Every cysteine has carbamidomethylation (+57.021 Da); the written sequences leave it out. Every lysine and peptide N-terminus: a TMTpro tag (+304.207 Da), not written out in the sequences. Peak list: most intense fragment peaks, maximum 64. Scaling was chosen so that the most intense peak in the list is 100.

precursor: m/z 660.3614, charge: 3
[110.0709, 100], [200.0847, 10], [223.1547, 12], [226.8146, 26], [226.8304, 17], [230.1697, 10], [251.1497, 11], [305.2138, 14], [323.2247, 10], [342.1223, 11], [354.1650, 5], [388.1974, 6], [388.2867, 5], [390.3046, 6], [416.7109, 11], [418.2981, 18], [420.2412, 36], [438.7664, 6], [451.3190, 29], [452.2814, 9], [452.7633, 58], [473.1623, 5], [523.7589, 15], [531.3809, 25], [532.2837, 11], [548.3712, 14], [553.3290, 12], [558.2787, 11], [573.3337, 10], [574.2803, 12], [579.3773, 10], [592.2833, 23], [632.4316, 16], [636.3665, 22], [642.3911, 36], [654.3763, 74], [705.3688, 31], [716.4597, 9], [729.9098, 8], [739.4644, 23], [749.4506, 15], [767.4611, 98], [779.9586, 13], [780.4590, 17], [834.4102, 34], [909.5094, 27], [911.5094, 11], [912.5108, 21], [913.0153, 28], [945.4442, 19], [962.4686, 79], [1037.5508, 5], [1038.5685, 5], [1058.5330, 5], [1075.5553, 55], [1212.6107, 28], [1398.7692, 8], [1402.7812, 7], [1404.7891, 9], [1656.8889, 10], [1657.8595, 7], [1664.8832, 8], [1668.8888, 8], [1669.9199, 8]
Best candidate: FTTIHIQELACVSR
Match probability: 0.99
Formula: C81[13C]7H144N22[15N]2O25S
Calculated mass: 1978.0631 Da
Matched intensity: 58%
Bond coverage: 10 of 13
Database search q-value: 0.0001
Stretches of unproven order: C11-R14
Assignments:
  110.07 H immonium
  223.15 int IH-28
  251.15 int IH
  305.21 intact tag
  452.28 b1
  452.76 b5^2
  553.33 b2
  573.33 b7^2
  574.28 y5-18
  592.28 y5
  636.37 b3-18
  654.38 b3
  705.37 y6
  729.91 b10^2
  739.46 a4
  749.45 b4-18
  767.46 b4
  834.41 y7
  945.44 y8-17
  962.47 y8
  1058.53 y9-17
  1075.56 y9
  1212.61 y10

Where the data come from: The digesting enzyme was trypsin. Acquisition was done on Orbitrap Fusion Lumos.